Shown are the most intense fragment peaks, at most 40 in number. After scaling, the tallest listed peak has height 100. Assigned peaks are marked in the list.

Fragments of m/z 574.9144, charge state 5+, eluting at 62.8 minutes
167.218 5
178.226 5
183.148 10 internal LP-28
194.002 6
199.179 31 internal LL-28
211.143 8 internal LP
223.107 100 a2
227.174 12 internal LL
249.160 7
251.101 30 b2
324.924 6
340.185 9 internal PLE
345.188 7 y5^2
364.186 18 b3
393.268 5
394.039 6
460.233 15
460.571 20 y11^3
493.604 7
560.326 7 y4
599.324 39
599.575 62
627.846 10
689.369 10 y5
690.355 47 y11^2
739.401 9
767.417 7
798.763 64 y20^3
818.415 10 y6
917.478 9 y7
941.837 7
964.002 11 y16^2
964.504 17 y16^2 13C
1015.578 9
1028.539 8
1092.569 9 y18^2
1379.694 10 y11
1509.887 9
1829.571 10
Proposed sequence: SYLLPLEKYGLTIPHDLVEEAWKR - 0.90
Mods: none
Formula: C135H208N32O37
Intensity explained: 65%
Bonds covered: 10 of 23
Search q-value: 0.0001
Protein match: Propane 2-monooxygenase, hydroxylase component large subunit (mimA, A0QTU8)
Position in protein: 302-325
Organism: Mycolicibacterium smegmatis
Residues whose order the peaks leave open: S1-Y2, P5-L6, E7-K8, Y9-I13, P14-L17, A21-R24

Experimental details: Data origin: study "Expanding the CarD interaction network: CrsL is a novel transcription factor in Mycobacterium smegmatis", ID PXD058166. The sample analysed here came from Mycolicibacterium smegmatis. The sample: material: cells; genotype: ApeB-FLAG; treatment: anhydrotetracycline induction; dose: 10 ng/mL anhydrotetracycline; time: stationary phase (24 h); medium: Middlebrook 7H9 with 0.2% glycerol and 0.05% Tween 80; extract: anti-FLAG immunoprecipitation eluate. Protein digestion was performed with trypsin. Fragmentation was carried out by HCD, with Orbitrap Fusion Lumos as the instrument.